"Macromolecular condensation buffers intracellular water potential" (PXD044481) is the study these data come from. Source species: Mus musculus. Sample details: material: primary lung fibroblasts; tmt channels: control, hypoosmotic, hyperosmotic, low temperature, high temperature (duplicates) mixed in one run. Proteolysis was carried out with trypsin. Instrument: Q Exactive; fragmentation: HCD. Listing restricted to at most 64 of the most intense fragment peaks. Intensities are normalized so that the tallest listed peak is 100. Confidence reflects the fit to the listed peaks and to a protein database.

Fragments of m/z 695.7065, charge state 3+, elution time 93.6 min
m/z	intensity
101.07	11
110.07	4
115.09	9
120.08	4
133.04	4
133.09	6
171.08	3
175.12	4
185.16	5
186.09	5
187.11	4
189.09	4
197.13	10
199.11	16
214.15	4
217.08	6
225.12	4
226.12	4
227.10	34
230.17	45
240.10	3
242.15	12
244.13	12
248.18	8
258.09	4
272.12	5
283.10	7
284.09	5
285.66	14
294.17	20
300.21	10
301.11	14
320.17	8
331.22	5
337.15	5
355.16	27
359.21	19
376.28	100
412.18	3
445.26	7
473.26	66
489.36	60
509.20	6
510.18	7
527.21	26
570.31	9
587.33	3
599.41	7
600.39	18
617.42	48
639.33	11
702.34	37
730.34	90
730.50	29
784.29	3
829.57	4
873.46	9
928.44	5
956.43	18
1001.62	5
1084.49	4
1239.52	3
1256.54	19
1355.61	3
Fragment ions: y1 at 376.28, y2 at 489.36, y3 at 617.42, y4 at 730.50, y5 at 829.57, y7 at 1001.62, b1 at 359.21, b2 at 473.26, b3 at 570.31, b4 at 730.34, b6 at 956.43, b7 at 1084.49, b9 at 1256.54, b10 at 1355.61, y3-H2O at 599.41, y3-NH3 at 600.39, b9-NH3 at 1239.52, a1 at 331.22, a2 at 445.26, a4 at 702.34, a6 at 928.44, int(QG) at 186.09, int(PE-CO) at 199.11, int(IQ-CO) at 214.15, int(PE) at 227.10, int(IQ) at 242.15, int(PC[+57.0215]) at 258.09, int(GDV) at 272.12, int(QGD) at 301.11, int(PEQ-H2O) at 337.15, int(PEQ) at 355.16, int(PEQG) at 412.18, int(PEQGD) at 527.21, immonium Q at 101.07, immonium C(cam) at 133.04, tag ion at 230.17
Likeliest peptide: [+229.1629]-ENPC[+57.0215]PEQGDVIQIK[+229.1629] (confidence 99%)
Mods: a TMT 6/10/11-plex tag on the N-terminus, carbamidomethylation on C4 and a TMT 6/10/11-plex tag on K14 | Calculated monoisotopic mass: 2084.0978 Da | Precursor error: -0.1 ppm | Intensity explained: 80% | Backbone bonds with an ion: 11 of 13 | Protein match: Negative elongation factor A (Nelfa, Q8BG30) | Organism: Mus musculus | Neutral mass: 2084.098 Da